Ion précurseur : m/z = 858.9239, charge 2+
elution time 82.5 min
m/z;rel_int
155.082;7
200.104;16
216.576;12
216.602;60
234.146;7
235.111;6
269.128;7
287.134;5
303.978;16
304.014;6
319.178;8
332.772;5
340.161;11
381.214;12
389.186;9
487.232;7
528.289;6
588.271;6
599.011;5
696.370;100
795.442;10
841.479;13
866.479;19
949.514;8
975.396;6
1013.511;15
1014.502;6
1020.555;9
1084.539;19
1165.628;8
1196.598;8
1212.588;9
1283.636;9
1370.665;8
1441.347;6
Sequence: GAAFSAQAM[Oxidation]AVPAFFSK - almost certain, 99%
Modifications: oxidation on M9 | Error: -0.5 ppm | Bonds covered: 12 of 16 | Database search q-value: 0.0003 | Protein match: Green-sensitive opsin-1 (opn1mw1, Q9W6A5) | Taxon: Danio rerio | Order not fixed by the main ion series: G1-A3, P12-A13, S16-K17
Annotation: 200.10 [b3]; 234.15 [y2]; 287.13 [int(SAQ)]; 381.21 [y3]; 389.19 [int(AM[Oxidation]AV)]; 487.23 [b6-H2O]; 528.29 [y4]; 696.37 [y6]; 795.44 [y7]; 866.48 [y8]; 949.51 [y9-CH4SO]; 1013.51 [y9]; 1020.56 [y10-CH4SO]; 1084.54 [y10]; 1212.59 [y11]; 1283.64 [y12]; 1370.67 [y13]

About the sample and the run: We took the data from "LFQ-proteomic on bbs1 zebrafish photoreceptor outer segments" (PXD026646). The analysed material came from Danio rerio. The sample: material: photoreceptor outer segments (retina); genotype: wild type sibling; time: adult, 5 months; extract: sucrose gradient enriched outer segments. Proteins were proteolysed with trypsin. Mass spectrometer Q Exactive HF, fragmentation HCD.